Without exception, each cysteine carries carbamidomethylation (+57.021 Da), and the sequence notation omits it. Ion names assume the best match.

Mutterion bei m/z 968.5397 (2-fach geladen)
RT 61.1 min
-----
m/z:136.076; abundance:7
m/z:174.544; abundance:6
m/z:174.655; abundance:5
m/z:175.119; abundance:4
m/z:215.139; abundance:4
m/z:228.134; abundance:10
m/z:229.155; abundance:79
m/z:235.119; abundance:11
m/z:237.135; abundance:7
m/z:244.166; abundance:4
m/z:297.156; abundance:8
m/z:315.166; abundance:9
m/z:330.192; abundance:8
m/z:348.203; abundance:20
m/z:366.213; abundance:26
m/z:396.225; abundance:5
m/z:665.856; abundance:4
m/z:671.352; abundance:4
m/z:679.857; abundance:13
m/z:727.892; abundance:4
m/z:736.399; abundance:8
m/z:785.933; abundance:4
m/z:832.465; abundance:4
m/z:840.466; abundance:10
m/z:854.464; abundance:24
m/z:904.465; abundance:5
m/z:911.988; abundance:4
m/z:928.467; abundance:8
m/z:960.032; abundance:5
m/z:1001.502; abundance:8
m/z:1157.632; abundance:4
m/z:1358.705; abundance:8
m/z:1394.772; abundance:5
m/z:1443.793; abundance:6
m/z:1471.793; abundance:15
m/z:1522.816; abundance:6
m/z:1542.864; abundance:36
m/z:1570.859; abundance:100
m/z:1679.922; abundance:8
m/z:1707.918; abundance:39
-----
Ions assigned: 228.134 is b2, 229.155 is y2, 235.119 is int(HP), 237.135 is int(VH), 297.156 is b3-H2O, 315.166 is b3, 348.203 is y3-H2O, 366.213 is y3, 396.225 is b4-H2O, 679.857 is b12²⁺, 727.892 is b13-NH3²⁺, 736.399 is b13²⁺, 785.933 is b14²⁺, 854.464 is b15²⁺, 911.988 is y16²⁺, 960.032 is precursor-NH3²⁺, 1001.502 is b9, 1358.705 is b12, 1394.772 is y12, 1443.793 is a13, 1471.793 is b13, 1542.864 is a14, 1570.859 is b14, 1679.922 is a15, 1707.918 is b15
Proposed sequence: LNSVQSSERPLFLVHPI [near certain]
Modifications: none
Elemental formula: C88H142N24O25
Calculated monoisotopic mass: 1935.0578 Da
Precursor mass error: +3.6 ppm
Intensity explained: 85%
Backbone bonds with an ion: 9 of 16
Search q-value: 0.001
Protein: Fatty acid synthase (FASN, P49327)
Protein positions: 2234-2250
Observed mass: 1935.065 Da
Termini: one end was not made by the enzyme

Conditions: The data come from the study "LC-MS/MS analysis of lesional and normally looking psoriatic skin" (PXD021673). Sample: Homo sapiens. The sample: material: healthy skin; clinical group: healthy volunteer. Cleaved with trypsin. MS/MS on Q Exactive, fragmentation by HCD.